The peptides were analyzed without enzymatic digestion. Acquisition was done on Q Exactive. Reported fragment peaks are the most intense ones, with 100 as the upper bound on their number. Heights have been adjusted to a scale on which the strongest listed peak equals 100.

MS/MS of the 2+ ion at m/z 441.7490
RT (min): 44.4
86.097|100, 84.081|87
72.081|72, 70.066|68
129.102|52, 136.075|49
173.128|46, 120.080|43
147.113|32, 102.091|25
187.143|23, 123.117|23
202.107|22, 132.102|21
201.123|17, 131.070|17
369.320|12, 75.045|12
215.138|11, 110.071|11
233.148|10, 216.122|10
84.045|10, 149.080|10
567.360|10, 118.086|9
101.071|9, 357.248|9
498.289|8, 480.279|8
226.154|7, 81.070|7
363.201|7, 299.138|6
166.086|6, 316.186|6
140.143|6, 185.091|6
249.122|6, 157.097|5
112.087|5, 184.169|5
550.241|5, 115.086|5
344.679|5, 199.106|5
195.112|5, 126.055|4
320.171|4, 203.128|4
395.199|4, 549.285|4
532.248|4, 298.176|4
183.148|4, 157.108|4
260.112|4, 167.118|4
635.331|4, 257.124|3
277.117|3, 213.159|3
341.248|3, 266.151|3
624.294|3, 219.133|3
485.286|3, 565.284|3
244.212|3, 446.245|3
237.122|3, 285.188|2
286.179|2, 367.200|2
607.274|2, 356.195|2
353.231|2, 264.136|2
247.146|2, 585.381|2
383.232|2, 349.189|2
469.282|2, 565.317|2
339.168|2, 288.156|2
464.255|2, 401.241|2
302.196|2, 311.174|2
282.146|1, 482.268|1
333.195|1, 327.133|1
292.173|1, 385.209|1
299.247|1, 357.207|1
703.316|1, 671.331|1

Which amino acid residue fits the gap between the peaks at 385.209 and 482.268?
The peaks are 97.059 apart, matching proline (P) with residue mass 97.053.

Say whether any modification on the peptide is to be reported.
No, nothing to report.

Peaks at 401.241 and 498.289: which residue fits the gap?
The step is 97.048; proline (P) has residue mass 97.053 and matches it.

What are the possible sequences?
SLSPPPATL
ID confidence: high

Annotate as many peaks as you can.
70.066 = imm P; 86.097 = imm L/I; 132.102 = y1; 173.128 = a2; 201.123 = b2; 215.138 = y2-H2O; 233.148 = y2; 264.136 = int. SPP-H2O; 266.151 = int. PPA; 282.146 = int. SPP; 286.179 = y3-H2O; 288.156 = b3; 298.176 = int. LSP; 363.201 = int. PPPA; 367.200 = b4-H2O; 383.232 = y4-H2O; 385.209 = b4; 401.241 = y4; 464.255 = b5-H2O; 480.279 = y5-H2O; 482.268 = b5; 498.289 = y5